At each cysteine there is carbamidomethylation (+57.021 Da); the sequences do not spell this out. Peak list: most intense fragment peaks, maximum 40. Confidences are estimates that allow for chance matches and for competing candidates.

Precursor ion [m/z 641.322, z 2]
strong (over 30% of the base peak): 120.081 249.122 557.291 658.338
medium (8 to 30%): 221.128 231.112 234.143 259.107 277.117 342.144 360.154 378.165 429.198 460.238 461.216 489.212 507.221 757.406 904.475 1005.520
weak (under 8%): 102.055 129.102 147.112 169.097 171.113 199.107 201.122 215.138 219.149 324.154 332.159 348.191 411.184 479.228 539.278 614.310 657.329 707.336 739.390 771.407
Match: EFTFVTPPESK (99%)
Mods: none
Elemental formula: C60H88N12O19
Calculated monoisotopic mass: 1280.6289 Da
Share of listed intensity explained: 81%
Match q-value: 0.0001
Order not fixed by the main ion series: E1-F2, P8-E9
Labelled peaks:
ion	m/z
y1	147.112
y2	234.143
y4	460.238
y5	557.291
y6	658.338
y7	757.406
y8	904.475
y9	1005.520
b2	277.117
b3	378.165
y1-H2O	129.102
y5-H2O	539.278
y7-H2O	739.390
b2-H2O	259.107
b3-H2O	360.154
b4-H2O	507.221
b6-H2O	707.336
a1	102.055
a2	249.122
internal TP-CO	171.113
internal TP	199.107
internal VT	201.122
internal PPE	324.154
internal TFV	348.191
internal PPES	411.184
imm(F)	120.081

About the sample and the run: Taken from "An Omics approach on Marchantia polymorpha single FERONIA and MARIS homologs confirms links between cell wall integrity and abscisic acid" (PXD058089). Sample origin: Marchantia polymorpha. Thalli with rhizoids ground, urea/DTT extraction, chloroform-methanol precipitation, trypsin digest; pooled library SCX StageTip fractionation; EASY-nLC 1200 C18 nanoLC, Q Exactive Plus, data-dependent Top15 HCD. Sample conditions: run type: fraction series; material: thallus with rhizoids; pooled conditions: Tak-1, Tak-2, Mpfer-1, Mpmri-1; extract: strong cation exchange fractionation; fraction: SCX fraction 5. Proteolytic enzyme: trypsin. The mass spectrometer used was Q Exactive Plus, with HCD as the fragmentation method.